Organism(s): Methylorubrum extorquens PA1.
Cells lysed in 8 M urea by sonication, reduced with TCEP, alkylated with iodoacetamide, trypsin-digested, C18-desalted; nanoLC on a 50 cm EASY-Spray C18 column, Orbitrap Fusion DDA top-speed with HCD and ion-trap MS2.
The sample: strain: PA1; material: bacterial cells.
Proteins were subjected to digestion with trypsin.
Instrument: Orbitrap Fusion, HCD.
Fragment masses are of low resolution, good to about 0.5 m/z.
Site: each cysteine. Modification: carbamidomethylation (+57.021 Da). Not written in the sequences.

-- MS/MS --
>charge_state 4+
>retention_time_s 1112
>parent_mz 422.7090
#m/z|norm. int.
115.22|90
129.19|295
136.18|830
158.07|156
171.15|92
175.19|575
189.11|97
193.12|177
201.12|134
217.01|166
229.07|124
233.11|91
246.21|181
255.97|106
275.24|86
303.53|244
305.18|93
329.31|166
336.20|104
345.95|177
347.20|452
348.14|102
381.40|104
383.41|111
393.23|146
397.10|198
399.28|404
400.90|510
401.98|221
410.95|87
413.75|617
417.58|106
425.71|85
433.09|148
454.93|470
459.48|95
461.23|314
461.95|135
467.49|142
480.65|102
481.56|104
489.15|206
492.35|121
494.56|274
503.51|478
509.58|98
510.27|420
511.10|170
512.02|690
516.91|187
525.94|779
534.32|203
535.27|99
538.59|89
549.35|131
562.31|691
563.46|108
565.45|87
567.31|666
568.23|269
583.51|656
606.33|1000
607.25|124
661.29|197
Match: AGGKHNDLDNVGYTAR (prob. 0.99)
Mods: none | Elemental formula: C70H110N24O25 | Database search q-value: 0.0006 | From protein: Alanine--tRNA ligase (alaS, A9W5Y4) | Protein positions: 70-85 | Organism: Methylorubrum extorquens
Ion assignments: 136.18 Imm-Y, 175.19 y1, 246.21 y2, 347.20 y3, 454.93 b9^2, 510.27 y4, 511.10 y4 M+1, 512.02 b10^2, 562.31 y10^2, 567.31 y5, 568.23 y5 M+1